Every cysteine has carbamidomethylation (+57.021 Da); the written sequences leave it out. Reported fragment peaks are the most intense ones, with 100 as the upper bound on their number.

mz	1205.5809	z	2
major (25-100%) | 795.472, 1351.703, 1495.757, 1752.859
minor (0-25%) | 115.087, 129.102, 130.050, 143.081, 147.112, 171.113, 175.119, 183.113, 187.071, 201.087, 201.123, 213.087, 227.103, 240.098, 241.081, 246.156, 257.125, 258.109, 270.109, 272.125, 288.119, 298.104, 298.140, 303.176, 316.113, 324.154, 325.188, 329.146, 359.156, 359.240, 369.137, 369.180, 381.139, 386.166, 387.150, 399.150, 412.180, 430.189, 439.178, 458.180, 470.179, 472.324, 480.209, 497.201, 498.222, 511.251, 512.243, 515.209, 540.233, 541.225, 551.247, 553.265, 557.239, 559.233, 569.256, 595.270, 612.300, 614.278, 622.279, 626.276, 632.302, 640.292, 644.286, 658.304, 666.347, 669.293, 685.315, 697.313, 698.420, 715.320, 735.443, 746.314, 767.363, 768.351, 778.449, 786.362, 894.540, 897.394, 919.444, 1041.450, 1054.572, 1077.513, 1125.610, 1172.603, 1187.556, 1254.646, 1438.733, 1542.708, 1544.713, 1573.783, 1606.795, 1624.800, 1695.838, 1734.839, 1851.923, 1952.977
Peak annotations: 175.119 y1 +R; 246.156 y2 +A; 359.240 y3 +L; 472.324 y4 +L; 698.420 y6 +PE; 795.472 y7 +P; 894.540 y8 +V; 1054.572 y9 +C; 1125.610 y10 +A; 1254.646 y11 +E; 1351.703 y12 +P; 1438.733 y13 +S; 1495.757 y14 +G; 1624.800 y15 +E; 1695.838 y16 +A; 1752.859 y17 +G; 1851.923 y18 +V; 1952.977 y19 +T; 143.081 b2 +AA; 272.125 b3 +E; 329.146 b4 +G; 559.233 b6 +ET; 658.304 b7 +V; 715.320 b8 +G; 786.362 b9 +A; 778.449 y7-NH3; 1606.795 y15-H2O; 1734.839 y17-H2O; 541.225 b6-H2O; 640.292 b7-H2O; 697.313 b8-H2O; 768.351 b9-H2O; 897.394 b10-H2O; 1041.450 b12-H2O; 115.087 a2; 183.113 int(TV-H2O); 187.071 int(EG); 201.087 int(AE); 201.123 int(TV); 227.103 int(PE); 240.098 int(AEG-H2O); 258.109 int(AEG); 270.109 int(GET-H2O); 288.119 int(GET); 298.104 int(EGE-H2O); 298.140 int(PEA); 316.113 int(EGE); 324.154 int(PPE); 387.150 int(AEGE); 557.239 int(PEACV)
Sequences that fit: {"AAEGETVGAEGSPEACVPPELLAR": "99%"}
Monoisotopic mass: 2409.1482 Da | Error: -0.4 ppm | Intensity explained: 74% | Bond coverage: 21 of 23 | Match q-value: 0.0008 | Measured neutral mass: 2409.147 Da

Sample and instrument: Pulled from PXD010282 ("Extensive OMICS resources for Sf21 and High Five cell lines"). Species listed for the study: Spodoptera frugiperda and Trichoplusia ni. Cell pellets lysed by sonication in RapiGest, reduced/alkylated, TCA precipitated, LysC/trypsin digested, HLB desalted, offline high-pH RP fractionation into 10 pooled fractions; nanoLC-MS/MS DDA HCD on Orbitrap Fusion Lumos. Recorded for this sample: strain: Sf21; material: cells; extract: tryptic peptides, high pH reversed-phase prefractionated; method: MaxQuant Andromeda peak list, HCD FTMS. The proteins underwent trypsin digestion. The software merged each recognised isotope cluster into one peak at charge 1.